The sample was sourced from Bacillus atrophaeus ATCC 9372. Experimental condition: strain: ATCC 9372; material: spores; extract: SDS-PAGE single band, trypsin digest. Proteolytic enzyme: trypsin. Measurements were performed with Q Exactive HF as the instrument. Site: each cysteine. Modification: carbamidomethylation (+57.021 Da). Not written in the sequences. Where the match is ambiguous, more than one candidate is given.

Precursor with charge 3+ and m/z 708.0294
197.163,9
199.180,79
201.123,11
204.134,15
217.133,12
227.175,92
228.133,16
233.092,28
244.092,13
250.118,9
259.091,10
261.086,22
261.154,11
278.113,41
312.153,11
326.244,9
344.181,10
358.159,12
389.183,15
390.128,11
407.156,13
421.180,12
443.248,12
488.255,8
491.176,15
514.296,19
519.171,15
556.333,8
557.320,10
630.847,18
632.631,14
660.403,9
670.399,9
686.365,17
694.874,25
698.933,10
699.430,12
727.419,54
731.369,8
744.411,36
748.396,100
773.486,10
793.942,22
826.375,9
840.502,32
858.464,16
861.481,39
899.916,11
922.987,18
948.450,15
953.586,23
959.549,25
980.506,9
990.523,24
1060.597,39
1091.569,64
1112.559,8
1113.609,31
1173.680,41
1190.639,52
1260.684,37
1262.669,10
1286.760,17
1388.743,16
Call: YNEEVVQFCLIGRPNVGK - 99%
Molecular formula: C94H148N26O28S | Mass error: -0.6 ppm | Explained intensity: 36% | Backbone bonds with an ion: 13 of 17 | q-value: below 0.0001 | Neutral mass: 2121.066 Da
Peak labels:
y2 +GK 204.134
y5 +PNV 514.296
y6 +R 670.399
y7 +G 727.419
y8 +I 840.502
y9 +L 953.586
y10 +C 1113.609
y11 +F 1260.684
y11²⁺ 630.847
y12 +Q 1388.743
y12²⁺ 694.874
y13²⁺ +V 744.411
y14²⁺ +V 793.942
y15²⁺ +E 858.464
y16²⁺ +E 922.987
b2 +YN 278.113
b3 +E 407.156
y12-NH3²⁺ 686.365
b2-NH3 261.086
b3-NH3 390.128
b4-NH3 519.171
a2 250.118
internal-EEV 358.159